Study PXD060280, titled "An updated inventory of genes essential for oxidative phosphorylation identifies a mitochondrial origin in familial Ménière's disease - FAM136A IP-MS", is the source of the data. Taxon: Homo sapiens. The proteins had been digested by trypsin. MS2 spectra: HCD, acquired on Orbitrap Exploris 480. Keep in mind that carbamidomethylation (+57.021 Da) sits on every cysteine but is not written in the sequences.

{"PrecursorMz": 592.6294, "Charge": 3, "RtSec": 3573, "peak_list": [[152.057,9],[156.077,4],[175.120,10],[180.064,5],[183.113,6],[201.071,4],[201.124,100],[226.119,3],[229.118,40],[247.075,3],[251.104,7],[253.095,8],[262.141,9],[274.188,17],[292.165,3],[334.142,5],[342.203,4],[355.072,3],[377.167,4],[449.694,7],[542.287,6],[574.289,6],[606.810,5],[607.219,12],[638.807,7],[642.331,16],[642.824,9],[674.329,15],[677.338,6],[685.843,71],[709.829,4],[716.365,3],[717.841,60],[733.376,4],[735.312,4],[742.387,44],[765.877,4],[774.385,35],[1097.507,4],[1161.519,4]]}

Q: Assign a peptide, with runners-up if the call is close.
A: DLLSAEQM[Oxidation]RQNAEVR
Estimated probability: 99%

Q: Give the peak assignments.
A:
- 201.124: a2
- 685.843: y12-CH4SO(2+)
- 717.841: y12(2+)
- 742.387: y13-CH4SO(2+)
- 229.118: b2
- 774.385: y13(2+)
- 274.188: y2
- 642.331: y11-CH4SO(2+)
- 674.329: y11(2+)
- 175.120: y1
- 638.807: y10(2+)
- 542.287: y9-CH4SO(2+)
- 574.289: y9(2+)
- 606.810: y10-CH4SO(2+)
- 342.203: b3
- 765.877: y13-NH3(2+)
- 716.365: y6

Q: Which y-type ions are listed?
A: y1, y2, y6, y9, y10, y11, y12 and y13.